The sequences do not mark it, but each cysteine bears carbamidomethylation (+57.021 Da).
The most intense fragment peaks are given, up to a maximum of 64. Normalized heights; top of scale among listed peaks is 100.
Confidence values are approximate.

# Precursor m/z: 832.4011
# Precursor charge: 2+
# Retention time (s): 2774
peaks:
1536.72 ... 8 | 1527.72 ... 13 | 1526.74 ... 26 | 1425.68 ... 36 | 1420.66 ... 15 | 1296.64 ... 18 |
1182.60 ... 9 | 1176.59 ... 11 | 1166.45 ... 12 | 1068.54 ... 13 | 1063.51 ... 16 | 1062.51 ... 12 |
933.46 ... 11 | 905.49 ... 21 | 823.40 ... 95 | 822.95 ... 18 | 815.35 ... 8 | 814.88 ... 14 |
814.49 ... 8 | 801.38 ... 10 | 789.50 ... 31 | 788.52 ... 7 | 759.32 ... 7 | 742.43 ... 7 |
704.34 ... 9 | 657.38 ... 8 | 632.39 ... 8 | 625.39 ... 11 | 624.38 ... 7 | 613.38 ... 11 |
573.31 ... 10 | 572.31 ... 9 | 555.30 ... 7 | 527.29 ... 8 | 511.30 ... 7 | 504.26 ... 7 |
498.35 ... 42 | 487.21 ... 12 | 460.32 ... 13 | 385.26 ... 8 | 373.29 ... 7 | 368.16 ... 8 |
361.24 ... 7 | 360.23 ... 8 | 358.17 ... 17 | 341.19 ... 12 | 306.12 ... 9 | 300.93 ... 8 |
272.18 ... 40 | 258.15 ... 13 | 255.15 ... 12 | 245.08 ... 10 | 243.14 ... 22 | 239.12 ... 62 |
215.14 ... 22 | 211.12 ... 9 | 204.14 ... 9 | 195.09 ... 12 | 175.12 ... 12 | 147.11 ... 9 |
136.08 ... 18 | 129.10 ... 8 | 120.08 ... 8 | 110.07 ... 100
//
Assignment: HTENNYYEDLIPR, 0.99
Modified residues: none
Intensity explained: 58%
Source protein: Aspartate carbamoyltransferase (pyrB, A0A1D2LD53)
Species: Brochothrix thermosphacta
Precursor neutral mass: 1662.788 Da
Residues whose order the peaks leave open: none
Fragment assignments:
- immonium H, 110.07
- immonium Y, 136.08
- y1, 175.12
- a2, 211.12
- b2, 239.12
- internal ED, 245.08
- y2-17, 255.15
- y2, 272.18
- internal EDL, 358.17
- b3, 368.16
- y3, 385.26
- y4, 498.35
- y5, 613.38
- y11-18^2+, 704.34
- y6, 742.43
- b6, 759.32
- prec-18^2+, 823.40
- y7, 905.49
- y8, 1068.54
- b9, 1166.45
- y9, 1182.60
- y10, 1296.64
- y11, 1425.68
- y12, 1526.74

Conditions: Sample details: material: bacterial cells; medium: meat simulation medium; time: exponential growth phase. Protease for the digest: trypsin. Fragmentation by HCD; spectra measured on Q Exactive HF-X.